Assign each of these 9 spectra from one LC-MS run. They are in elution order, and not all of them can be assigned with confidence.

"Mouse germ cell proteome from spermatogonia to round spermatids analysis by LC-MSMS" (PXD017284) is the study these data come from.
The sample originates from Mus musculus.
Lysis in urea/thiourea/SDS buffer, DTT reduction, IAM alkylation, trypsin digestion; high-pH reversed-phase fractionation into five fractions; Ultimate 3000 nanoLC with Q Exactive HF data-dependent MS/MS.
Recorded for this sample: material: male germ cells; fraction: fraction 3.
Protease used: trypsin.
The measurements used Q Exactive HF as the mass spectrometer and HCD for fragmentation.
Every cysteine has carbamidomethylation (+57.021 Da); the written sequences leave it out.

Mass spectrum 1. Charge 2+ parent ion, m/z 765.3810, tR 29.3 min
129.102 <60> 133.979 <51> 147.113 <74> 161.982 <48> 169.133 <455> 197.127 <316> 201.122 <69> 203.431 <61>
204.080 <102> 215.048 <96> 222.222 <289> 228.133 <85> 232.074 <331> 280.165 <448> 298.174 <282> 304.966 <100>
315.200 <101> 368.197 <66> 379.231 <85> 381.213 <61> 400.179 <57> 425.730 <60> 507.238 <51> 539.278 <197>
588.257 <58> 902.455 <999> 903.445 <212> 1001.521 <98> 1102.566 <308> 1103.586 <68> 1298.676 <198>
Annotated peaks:
129.102 → y1-H2O+
147.113 → y1+
169.133 → internal-PV-CO
197.127 → internal-PV
201.122 → y2-NH3+
204.080 → a2+
232.074 → b2+
298.174 → y3-NH3+
315.200 → y3+
400.179 → internal-PSSQ
588.257 → internal-PSSQST
902.455 → y9+
1001.521 → y10+
1102.566 → y11+
1298.676 → y13+
Best candidate: ACPVTVPSSQSTPAK (90%)
Molecular formula: C64H108N18O23S | Precursor error: -5.3 ppm | Cleavages seen: 6 of 14 | Protein: Denticleless protein homolog (Dtl, Q3TLR7) | Position in protein: 417-431

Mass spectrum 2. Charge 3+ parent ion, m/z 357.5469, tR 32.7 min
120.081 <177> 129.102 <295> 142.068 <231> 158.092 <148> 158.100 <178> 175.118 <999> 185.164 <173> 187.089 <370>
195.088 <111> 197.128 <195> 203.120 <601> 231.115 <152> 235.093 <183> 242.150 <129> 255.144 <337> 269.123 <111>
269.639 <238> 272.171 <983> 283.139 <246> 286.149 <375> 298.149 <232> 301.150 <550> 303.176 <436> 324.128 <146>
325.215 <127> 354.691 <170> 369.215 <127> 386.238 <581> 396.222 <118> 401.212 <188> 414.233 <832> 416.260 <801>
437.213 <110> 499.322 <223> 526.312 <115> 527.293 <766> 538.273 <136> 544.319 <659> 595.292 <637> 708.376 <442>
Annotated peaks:
158.092 → y1-NH3+
175.118 → y1+
242.150 → internal-IQ
283.139 → b3-H2O+
286.149 → y2-NH3+
301.150 → b3+
303.176 → y2+
386.238 → a4+
396.222 → b4-H2O+
414.233 → b4+
416.260 → y3+
526.312 → y4-H2O+
527.293 → y4-NH3+
544.319 → y4+
Best candidate: KGDIIQLQR (99%)
Molecular formula: C46H83N15O14 | Precursor error: -5.1 ppm | Cleavages seen: 6 of 8 | Protein: Bifunctional glutamate/proline--tRNA ligase (Eprs1, Q8CGC7) | Position in protein: 666-674

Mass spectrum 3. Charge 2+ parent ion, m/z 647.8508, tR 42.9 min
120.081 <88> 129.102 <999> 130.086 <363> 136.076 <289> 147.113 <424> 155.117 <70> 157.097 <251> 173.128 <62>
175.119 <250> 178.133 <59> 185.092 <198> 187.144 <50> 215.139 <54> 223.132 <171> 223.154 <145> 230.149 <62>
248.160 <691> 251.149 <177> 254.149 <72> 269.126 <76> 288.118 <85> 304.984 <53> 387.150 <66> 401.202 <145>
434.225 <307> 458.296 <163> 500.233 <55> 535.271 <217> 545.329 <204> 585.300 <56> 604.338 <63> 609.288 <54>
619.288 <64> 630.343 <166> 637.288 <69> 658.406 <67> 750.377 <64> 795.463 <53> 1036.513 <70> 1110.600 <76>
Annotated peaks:
129.102 → y1-H2O+
130.086 → y1-NH3+
147.113 → y1+
157.097 → a2+
185.092 → b2+
187.144 → internal-LT-CO
215.139 → internal-LT
223.154 → internal-LH-CO
230.149 → y2-H2O+
248.160 → y2+
251.149 → internal-LH
387.150 → b4+
458.296 → y4+
500.233 → b5+
545.329 → y5+
604.338 → y11++
619.288 → b6-H2O+
637.288 → b6+
658.406 → y6+
750.377 → b7+
795.463 → y7+
1110.600 → y10+
Best candidate: SPSDLHISPLTK (99%)
Molecular formula: C57H95N15O19 | Precursor error: -4.5 ppm | Cleavages seen: 9 of 11 | Protein: Protein Wiz (Wiz, O88286) | Position in protein: 1160-1171

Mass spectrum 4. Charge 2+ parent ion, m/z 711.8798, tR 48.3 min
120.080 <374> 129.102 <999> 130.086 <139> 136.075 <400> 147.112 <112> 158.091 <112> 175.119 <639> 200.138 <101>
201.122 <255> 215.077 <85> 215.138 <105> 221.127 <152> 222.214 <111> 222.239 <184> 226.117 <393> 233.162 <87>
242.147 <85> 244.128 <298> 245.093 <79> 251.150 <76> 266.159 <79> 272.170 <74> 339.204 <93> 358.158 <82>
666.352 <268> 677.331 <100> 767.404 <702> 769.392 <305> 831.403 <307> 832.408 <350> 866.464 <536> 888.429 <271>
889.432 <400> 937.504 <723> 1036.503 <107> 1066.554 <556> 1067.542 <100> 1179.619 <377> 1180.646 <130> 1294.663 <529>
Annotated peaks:
136.075 → imm. Y
158.091 → y1-NH3+
175.119 → y1+
201.122 → internal-VT
226.117 → b2-H2O+
242.147 → internal-QL
244.128 → b2+
339.204 → b3-H2O+
358.158 → internal-DLE
666.352 → y5+
767.404 → y6+
866.464 → y7+
937.504 → y8+
1066.554 → y9+
1179.619 → y10+
1294.663 → y11+
Best candidate: KDLEAVTSQLYR (99%)
Molecular formula: C62H103N17O21 | Precursor error: -4.5 ppm | Cleavages seen: 8 of 11 | Protein: Coiled-coil domain-containing protein 167 (Ccdc167, Q9D162) | Position in protein: 27-38

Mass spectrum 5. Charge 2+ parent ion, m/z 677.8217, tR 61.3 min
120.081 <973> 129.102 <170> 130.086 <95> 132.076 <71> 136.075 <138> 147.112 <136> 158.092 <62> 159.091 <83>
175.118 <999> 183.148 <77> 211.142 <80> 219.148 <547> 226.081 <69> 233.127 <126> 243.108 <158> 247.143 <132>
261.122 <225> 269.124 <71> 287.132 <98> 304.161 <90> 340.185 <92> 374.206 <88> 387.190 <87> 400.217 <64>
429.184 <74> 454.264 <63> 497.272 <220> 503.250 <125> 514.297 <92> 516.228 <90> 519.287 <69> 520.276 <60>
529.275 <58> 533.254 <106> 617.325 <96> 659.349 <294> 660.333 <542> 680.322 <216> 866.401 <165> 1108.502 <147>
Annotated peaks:
120.081 → imm. F
129.102 → y1-H2O+
130.086 → y1-NH3+
147.112 → y1+
159.091 → imm. W
219.148 → a2+
247.143 → b2+
387.190 → y3-H2O+
429.184 → internal-NQW
516.228 → y4-NH3+
533.254 → y4+
680.322 → y5+
866.401 → y6+
1108.502 → y8+
Best candidate: FVNQWFQEEK (99%)
Molecular formula: C64H87N15O18 | Precursor error: -4.8 ppm | Cleavages seen: 5 of 9 | Protein: NEDD4-binding protein 2-like 2 (N4bp2l2, Q8JZS6) | Position in protein: 379-388

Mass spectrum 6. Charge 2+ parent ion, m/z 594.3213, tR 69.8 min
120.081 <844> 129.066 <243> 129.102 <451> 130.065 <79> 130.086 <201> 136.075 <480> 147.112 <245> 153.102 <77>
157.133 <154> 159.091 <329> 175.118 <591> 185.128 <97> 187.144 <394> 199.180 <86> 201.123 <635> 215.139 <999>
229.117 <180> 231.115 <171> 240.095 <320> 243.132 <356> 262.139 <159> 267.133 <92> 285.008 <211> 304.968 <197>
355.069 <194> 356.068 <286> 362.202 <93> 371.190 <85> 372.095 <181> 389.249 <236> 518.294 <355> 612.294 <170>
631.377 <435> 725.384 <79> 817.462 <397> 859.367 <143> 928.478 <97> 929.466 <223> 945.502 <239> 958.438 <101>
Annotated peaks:
159.091 → imm. W
175.118 → y1+
215.139 → a2+
243.132 → b2+
371.190 → b3+
389.249 → y3+
518.294 → y4+
631.377 → y5+
817.462 → y6+
928.478 → y7-NH3+
945.502 → y7+
Best candidate: LEQWLETLR (99%)
Molecular formula: C54H86N14O16 | Precursor error: -5.5 ppm | Cleavages seen: 6 of 8 | Protein: LIM domain kinase 1 (Limk1, P53668) | Position in protein: 600-608

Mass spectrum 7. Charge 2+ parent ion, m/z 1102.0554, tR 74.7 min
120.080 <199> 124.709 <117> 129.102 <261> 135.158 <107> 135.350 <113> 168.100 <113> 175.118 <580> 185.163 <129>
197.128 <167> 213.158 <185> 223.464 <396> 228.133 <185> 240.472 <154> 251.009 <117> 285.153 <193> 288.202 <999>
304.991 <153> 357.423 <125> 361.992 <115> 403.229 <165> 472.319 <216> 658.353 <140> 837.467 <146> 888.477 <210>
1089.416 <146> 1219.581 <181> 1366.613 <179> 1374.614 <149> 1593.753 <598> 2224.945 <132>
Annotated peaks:
120.080 → imm. F
175.118 → y1+
185.163 → a2+
213.158 → b2+
228.133 → internal-GGL
288.202 → y2+
403.229 → y3+
837.467 → b8+
888.477 → y8+
1219.581 → y11+
1593.753 → y15+
Best candidate: VLIM[+15.9949]HGGLFSEDGVTLDDIR (90%)
Molecular formula: C96H155N25O32S | Precursor error: -1.3 ppm | Cleavages seen: 8 of 19 | Protein: Serine/threonine-protein phosphatase 5 (Ppp5c, Q60676) | Position in protein: 348-367

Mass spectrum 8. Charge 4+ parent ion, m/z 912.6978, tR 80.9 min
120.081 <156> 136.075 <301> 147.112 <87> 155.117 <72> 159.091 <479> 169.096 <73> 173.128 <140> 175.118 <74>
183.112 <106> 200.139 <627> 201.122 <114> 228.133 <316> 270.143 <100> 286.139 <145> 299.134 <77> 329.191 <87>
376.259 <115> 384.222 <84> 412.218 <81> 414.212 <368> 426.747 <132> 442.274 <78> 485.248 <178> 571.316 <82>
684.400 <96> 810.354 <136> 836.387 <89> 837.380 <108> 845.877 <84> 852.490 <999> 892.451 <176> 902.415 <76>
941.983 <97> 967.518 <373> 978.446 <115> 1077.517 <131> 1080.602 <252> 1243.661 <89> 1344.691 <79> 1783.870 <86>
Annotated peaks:
136.075 → imm. Y
159.091 → imm. W
169.096 → internal-AP
173.128 → internal-LS-CO
175.118 → y1+
183.112 → internal-LS-H2O
200.139 → a2+
201.122 → internal-LS
228.133 → b2+
286.139 → internal-VAD
329.191 → y3+
414.212 → b3+
426.747 → y8++
442.274 → y4+
485.248 → b4+
571.316 → y5+
684.400 → y6+
852.490 → y8+
967.518 → y9+
1080.602 → y10+
1243.661 → y11+
Best candidate: NLWAPVADTHEGHITSDMQLSTYLDPALELGPR (90%)
Molecular formula: C161H247N43O52S | Precursor error: -2.9 ppm | Cleavages seen: 12 of 32 | Protein: V-type proton ATPase subunit S1 (Atp6ap1, Q9R1Q9) | Position in protein: 49-81

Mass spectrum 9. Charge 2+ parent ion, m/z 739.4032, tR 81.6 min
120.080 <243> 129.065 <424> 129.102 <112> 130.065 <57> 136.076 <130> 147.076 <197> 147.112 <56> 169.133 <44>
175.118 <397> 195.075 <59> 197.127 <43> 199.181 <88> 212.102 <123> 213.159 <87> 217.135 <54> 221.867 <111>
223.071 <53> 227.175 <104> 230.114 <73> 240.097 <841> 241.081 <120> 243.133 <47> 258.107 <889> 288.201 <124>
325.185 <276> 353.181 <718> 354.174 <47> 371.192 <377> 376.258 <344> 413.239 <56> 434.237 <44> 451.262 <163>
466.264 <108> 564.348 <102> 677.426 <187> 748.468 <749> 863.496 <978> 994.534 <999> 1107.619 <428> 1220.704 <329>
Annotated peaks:
120.080 → imm. F
129.102 → y1-H2O+
147.112 → y1+
199.181 → internal-LL-CO
213.159 → internal-LV
227.175 → internal-LL
230.114 → a2+
240.097 → b2-H2O+
241.081 → b2-NH3+
243.133 → internal-EL
258.107 → b2+
353.181 → b3-H2O+
371.192 → b3+
466.264 → y4+
994.534 → y9+
1107.619 → y10+
1220.704 → y11+
Best candidate: QELLAMLVNFATK (80%); or QELLMALVNFATK (10%)
These differ by one swap of neighbours.